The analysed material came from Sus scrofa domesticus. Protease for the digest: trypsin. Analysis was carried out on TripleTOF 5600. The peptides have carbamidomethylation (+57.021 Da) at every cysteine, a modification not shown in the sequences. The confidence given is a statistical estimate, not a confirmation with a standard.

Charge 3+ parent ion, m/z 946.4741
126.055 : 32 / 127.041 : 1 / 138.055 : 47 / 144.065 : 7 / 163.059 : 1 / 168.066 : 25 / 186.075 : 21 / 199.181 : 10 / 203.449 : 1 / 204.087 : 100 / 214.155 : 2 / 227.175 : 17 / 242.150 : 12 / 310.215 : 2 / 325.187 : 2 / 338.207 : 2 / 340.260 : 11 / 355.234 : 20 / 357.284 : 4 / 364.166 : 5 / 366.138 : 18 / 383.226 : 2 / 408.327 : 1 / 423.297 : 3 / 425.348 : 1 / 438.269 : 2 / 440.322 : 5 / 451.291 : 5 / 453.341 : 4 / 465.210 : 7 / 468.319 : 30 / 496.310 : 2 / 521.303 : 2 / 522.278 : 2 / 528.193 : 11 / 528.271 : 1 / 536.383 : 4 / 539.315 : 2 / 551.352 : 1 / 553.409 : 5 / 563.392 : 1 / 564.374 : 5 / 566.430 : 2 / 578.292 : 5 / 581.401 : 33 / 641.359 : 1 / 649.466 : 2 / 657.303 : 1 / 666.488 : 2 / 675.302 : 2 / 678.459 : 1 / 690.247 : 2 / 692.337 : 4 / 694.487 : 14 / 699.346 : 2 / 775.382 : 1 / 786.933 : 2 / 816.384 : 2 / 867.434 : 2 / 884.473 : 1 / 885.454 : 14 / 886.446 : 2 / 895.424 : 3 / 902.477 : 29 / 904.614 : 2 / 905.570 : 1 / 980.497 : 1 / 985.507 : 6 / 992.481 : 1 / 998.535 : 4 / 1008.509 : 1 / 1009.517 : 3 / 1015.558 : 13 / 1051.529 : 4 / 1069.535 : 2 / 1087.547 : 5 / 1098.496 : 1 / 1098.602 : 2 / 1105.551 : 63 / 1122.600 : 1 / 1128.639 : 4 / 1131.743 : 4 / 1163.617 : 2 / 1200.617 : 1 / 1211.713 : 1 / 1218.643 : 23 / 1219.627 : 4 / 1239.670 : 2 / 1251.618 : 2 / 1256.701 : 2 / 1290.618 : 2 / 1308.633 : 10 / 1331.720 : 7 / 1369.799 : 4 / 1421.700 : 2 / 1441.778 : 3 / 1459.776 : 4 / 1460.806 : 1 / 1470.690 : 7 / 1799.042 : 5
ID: IILQILPLNLTCGK with an N-glycan of about 1241 Da, composition not settled
How sure: good, 90%
Also possible: none in contention
Neutral mass: 2836.400 Da
Explained peaks: y3 = 364.166, y4 = 465.210, y5 = 578.292, y6 = 692.337, y8 = 902.477, y9 = 1015.558, y10 = 1128.639, y11 = 1256.701, y12 = 1369.799, b2 = 227.175, b3 = 340.260, b4 = 468.319, b5 = 581.401, b6 = 694.487, b8 = 904.614, b10 = 1131.743, y6-NH3 = 675.302, y8-H2O = 884.473, y8-NH3 = 885.454, y9-NH3 = 998.535, y11-NH3 = 1239.670, b4-NH3 = 451.291, b5-H2O = 563.392, b5-NH3 = 564.374, a2 = 199.181, a4 = 440.322, a5 = 553.409, a6 = 666.488, ox HexNAc fragment = 138.055, ox HexNAc fragment = 144.065, ox HexNAc-2H2O = 168.066, ox HexNAc-H2O = 186.075, ox HexNAc = 204.087, ox HexHexNAc = 366.138, ox Hex2HexNAc = 528.193, Y4 2+ = 1163.617, Y1 = 1799.042, internal LQ-CO = 214.155, internal LQ = 242.150, internal PLN = 325.187, internal ILQ = 355.234, internal LPLN = 438.269, internal PLNLT = 539.315, internal PLNLTC = 699.346